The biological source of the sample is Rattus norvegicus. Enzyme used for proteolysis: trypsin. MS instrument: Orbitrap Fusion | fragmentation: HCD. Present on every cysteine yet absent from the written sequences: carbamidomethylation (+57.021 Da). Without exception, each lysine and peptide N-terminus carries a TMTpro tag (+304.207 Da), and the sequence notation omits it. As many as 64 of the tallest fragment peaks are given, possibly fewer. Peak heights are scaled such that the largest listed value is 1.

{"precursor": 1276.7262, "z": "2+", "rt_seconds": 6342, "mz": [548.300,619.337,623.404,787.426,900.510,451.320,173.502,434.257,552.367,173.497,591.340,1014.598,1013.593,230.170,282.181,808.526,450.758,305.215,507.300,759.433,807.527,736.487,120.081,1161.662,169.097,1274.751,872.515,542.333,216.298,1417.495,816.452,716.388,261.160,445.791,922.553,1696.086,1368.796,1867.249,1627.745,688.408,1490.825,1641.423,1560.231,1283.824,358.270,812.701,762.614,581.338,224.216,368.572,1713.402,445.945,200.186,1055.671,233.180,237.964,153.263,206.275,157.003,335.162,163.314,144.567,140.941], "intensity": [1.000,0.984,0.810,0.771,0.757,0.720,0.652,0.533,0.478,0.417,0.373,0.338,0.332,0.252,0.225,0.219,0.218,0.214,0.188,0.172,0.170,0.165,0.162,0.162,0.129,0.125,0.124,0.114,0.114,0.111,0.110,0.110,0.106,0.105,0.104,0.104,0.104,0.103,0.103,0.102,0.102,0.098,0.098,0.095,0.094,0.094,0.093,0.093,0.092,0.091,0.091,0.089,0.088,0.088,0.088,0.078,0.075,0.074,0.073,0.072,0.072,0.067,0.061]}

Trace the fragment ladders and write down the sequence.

The 2+ precursor at m/z 1276.7262 corresponds to a neutral mass of 2551.438 Da.

y series read C-terminus first; origin at water plus a proton (19.018):
y1 451.320: +432.302 = K(+304.21)
y2 552.367: +101.047 = T
y3 623.404: +71.037 = A
y4 736.487: +113.083 = L/I
y5 807.527: +71.040 = A
y6 922.553: +115.026 = D
How far from the last y ion to MH+? 1629.89 = an unassigned stretch

Start at 1.007 (a proton) and follow the b series from the N-terminus:
b1 434.257: +433.250 = E with the terminal +304.21
b2 548.300: +114.043 = N
b3 619.337: +71.037 = A
b4 716.388: +97.051 = P
b5 787.426: +71.038 = A
b6 900.510: +113.084 = L/I
b7 1013.593: +113.083 = L/I

The complement of y 922.553 lies 617.31 from b 1013.593: an unassigned stretch

These singly charged ions give only part of the sequence: ENAPALL<617.31>DALATK. Any L could be I.

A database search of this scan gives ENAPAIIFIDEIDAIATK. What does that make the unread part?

617.31 Da is FIDEI, whose residues add up to 617.306.
The whole peptide comes to 2551.439 Da, against 2551.438 measured.

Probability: 0.99
Matched peaks: 451.32 = y1 +K; 552.37 = y2 +T; 623.40 = y3 +A; 736.49 = y4 +I; 807.53 = y5 +A; 922.55 = y6 +D; 434.26 = b1 +E; 548.30 = b2 +N; 619.34 = b3 +A; 716.39 = b4 +P; 787.43 = b5 +A; 900.51 = b6 +I; 1013.59 = b7 +I; 591.34 = a3; 759.43 = a5; 872.52 = a6; 169.10 = int. AP; 261.16 = int. IF; 282.18 = int. PAI; 542.33 = int. PAIIF; 120.08 = imm F; 305.22 = whole tag; 1014.60 = b7 isotope